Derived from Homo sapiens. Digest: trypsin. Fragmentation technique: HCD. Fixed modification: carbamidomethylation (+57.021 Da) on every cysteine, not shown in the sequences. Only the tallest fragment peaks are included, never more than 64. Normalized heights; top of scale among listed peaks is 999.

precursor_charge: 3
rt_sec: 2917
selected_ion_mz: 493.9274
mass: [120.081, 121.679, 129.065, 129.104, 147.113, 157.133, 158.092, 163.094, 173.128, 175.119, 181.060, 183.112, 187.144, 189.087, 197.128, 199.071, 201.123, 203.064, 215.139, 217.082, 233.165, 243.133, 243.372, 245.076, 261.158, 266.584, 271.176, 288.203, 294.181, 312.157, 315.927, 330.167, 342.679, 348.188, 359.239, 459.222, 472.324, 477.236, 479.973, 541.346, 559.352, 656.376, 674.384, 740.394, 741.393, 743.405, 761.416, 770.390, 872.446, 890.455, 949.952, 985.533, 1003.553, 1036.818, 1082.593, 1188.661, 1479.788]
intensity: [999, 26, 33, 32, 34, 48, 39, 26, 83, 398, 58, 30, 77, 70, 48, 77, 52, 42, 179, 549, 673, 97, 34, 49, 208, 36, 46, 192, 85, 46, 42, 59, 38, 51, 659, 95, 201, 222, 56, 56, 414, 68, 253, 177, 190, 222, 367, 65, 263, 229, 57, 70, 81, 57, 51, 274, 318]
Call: FLSEIESDSLALR
How sure: near certain
Close rivals: none in contention
Elemental formula: C65H106N16O23; Matched intensity: 78%; Backbone bonds with an ion: 11 of 12; Protein match: Hexokinase-3 (HK3, P52790); Residues: 792-804; Organism: Homo sapiens
Identified fragments: 120.081 is immonium F, 158.092 is y1-NH3, 173.128 is int LS-CO, 175.119 is y1, 183.112 is int LS-H2O, 189.087 is int SE-CO, 199.071 is int SE-H2O, 201.123 is int LS, 215.139 is int EI-CO, 217.082 is int SE, 233.165 is a2, 243.133 is int EI, 261.158 is b2, 271.176 is y2-NH3, 288.203 is y2, 312.157 is int LSE-H2O, 330.167 is int LSE, 348.188 is b3, 359.239 is y3, 459.222 is b4-H2O, 472.324 is y4, 477.236 is b4, 541.346 is y5-H2O, 559.352 is y5, 656.376 is y6-H2O, 674.384 is y6, 743.405 is y7-H2O, 761.416 is y7, 872.446 is y8-H2O, 890.455 is y8, 985.533 is y9-H2O, 1003.553 is y9